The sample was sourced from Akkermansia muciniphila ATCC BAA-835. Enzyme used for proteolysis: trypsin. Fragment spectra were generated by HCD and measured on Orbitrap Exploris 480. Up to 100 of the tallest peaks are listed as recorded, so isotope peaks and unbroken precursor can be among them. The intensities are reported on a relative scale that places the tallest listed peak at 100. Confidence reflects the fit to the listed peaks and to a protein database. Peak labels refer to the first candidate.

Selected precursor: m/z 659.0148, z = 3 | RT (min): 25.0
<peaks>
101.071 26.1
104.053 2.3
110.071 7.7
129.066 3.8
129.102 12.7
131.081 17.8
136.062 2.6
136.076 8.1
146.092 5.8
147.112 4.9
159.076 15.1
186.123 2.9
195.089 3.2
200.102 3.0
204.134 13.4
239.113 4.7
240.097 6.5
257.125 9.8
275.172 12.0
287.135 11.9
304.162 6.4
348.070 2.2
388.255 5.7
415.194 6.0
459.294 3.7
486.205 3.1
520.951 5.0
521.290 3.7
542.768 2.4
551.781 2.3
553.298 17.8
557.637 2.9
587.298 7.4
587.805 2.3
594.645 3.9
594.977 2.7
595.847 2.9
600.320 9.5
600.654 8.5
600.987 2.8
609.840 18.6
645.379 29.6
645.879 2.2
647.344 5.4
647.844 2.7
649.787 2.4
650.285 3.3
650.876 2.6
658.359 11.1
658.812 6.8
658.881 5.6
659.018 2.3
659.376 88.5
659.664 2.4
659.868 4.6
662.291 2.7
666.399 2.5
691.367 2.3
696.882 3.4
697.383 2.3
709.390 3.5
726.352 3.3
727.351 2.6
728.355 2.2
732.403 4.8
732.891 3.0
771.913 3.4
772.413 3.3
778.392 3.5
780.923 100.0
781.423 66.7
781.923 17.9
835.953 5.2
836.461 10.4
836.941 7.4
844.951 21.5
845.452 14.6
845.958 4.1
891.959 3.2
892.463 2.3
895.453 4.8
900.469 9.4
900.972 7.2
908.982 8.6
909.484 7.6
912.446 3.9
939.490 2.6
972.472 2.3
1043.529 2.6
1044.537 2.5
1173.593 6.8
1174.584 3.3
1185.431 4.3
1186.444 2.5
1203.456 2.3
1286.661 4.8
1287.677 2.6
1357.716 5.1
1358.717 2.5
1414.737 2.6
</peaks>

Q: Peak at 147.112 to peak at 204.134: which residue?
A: Between the peaks lies a gap of 57.022, matching glycine (G), for which the residue mass is 57.021.

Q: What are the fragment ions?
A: imm Q 101.071 | internal-AG 129.066 | y1-H2O 129.102 | a2 131.081 | imm Y 136.076 | y1 147.112 | b2 159.076 | y2-H2O 186.123 | internal-AQ 200.102 | y2 204.134 | internal-QQ 257.125 | y3 275.172 | b3 287.135 | y4 388.255 | b4 415.194 | y5 459.294 | y12 2+ 647.344 | y12 2+ isotope 647.844 | precursor 3+ 659.018 | y13 2+ 696.882 | y13 2+ isotope 697.383 | y7 709.390 | y14 2+ 732.403 | y15-H2O 2+ 771.913 | y15-H2O 2+ isotope 772.413 | y15 2+ 780.923 | y15 2+ isotope 781.423 | y15 2+ 2nd isotope 781.923 | y16-H2O 2+ 835.953 | y16-H2O 2+ isotope 836.461 | y16 2+ 844.951 | y16 2+ isotope 845.452 | y16 2+ 2nd isotope 845.958 | y9 895.453 | y17-NH3 2+ 900.469 | y17-NH3 2+ isotope 900.972 | y17 2+ 908.982 | y17 2+ isotope 909.484

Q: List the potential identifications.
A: SAQQPAVRLEGESYALAGK (very strong, 99%)

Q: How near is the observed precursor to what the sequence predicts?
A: We calculate m/z 659.0130, so the error is +2.8 ppm.

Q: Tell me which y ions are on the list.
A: y1, y2, y3, y4, y5, y7, y9, y12, y13, y14, y15, y16 and y17.